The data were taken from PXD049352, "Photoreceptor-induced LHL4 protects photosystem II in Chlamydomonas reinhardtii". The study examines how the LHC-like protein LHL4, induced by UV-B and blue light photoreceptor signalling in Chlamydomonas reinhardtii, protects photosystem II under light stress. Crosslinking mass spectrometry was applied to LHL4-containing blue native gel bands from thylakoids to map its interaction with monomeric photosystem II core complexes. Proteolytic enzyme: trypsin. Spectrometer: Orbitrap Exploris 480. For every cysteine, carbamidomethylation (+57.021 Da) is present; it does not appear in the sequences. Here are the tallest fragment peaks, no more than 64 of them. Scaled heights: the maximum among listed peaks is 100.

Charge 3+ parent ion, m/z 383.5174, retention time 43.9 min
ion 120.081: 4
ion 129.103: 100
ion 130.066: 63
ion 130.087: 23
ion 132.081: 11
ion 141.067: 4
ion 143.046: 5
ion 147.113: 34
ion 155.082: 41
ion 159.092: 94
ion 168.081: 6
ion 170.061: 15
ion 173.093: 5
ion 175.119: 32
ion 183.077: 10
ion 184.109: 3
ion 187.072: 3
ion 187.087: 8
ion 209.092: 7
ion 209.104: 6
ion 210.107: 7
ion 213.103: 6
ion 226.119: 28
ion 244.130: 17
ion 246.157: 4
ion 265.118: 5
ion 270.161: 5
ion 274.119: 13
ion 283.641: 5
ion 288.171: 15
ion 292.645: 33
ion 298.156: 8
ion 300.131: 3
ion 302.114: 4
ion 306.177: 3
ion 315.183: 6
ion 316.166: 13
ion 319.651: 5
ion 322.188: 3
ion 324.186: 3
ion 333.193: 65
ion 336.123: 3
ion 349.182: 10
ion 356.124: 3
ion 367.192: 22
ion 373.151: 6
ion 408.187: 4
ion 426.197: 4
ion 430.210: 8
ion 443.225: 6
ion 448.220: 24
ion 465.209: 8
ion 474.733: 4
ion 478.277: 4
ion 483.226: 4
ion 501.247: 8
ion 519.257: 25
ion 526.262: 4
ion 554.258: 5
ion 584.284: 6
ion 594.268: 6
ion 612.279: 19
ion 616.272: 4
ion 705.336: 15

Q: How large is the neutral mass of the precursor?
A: Using (m/z − 1.00728) × 3, the mass is 1147.530 Da.

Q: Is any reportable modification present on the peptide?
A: No, nothing to report.

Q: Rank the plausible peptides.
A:
1. EADKWADWK (prob. 99%)

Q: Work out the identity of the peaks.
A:
| m/z | ion |
|---|---|
| 129.103 | y1-H2O |
| 130.087 | y1-NH3 |
| 147.113 | y1 |
| 159.092 | imm. W |
| 173.093 | a2 |
| 183.077 | b2-H2O |
| 315.183 | y2-H2O |
| 316.166 | y2-NH3 |
| 333.193 | y2 |
| 373.151 | internal-WAD |
| 426.197 | b4-H2O |
| 430.210 | y3-H2O |
| 448.220 | y3 |
| 474.733 | y7^2+ |
| 501.247 | y4-H2O |
| 519.257 | y4 |
| 612.279 | b5-H2O |
| 705.336 | y5 |

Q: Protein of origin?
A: Chlorophyll a-b binding protein, chloroplastic (LhcI-4, Q75VY7), residues 181 to 189.